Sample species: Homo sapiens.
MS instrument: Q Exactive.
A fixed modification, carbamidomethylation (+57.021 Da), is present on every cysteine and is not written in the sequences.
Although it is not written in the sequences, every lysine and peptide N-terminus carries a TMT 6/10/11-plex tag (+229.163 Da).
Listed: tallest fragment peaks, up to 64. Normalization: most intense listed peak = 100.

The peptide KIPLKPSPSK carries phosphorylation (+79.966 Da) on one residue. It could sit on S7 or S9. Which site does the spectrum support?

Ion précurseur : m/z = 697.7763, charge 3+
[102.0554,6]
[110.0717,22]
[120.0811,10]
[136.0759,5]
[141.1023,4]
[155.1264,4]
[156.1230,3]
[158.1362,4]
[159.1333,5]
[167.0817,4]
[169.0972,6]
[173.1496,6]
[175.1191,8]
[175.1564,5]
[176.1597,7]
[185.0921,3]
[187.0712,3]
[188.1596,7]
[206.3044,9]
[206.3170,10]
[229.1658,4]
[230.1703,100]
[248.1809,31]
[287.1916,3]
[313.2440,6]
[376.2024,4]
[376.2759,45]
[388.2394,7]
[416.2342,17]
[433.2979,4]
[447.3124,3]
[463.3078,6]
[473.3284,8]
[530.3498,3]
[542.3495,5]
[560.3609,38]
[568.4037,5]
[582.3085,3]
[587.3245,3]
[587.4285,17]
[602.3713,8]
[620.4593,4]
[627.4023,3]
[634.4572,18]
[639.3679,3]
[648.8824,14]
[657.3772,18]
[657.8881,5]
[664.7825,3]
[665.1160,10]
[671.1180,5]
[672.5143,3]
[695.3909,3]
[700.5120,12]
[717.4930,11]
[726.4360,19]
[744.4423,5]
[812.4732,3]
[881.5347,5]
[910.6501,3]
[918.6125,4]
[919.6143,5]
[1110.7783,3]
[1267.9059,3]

The peptide is KIPLKPS(+79.97)PSK, with the modification on S7. y2 at 463.3078 and y3 at 560.3609 can be explained by S7 but not by S9.

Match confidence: 99%
Peak assignments: y1 = 376.2759, y2 = 463.3078, y3 = 560.3609, b1 = 587.4285, b2 = 700.5120, b4 = 910.6501, b5 = 1267.9059, b5 2+ = 634.4572, y3-H2O = 542.3495, y5-H3PO4 = 726.4360, y7-NH3 2+ = 639.3679, y9-NH3 2+ = 744.4423, b4-NH3 2+ = 447.3124, b7-H3PO4 2+ = 717.4930, a2 = 672.5143, precursor-H3PO4 3+ = 665.1160, internal PLK = 568.4037, cleaved tag = 230.1703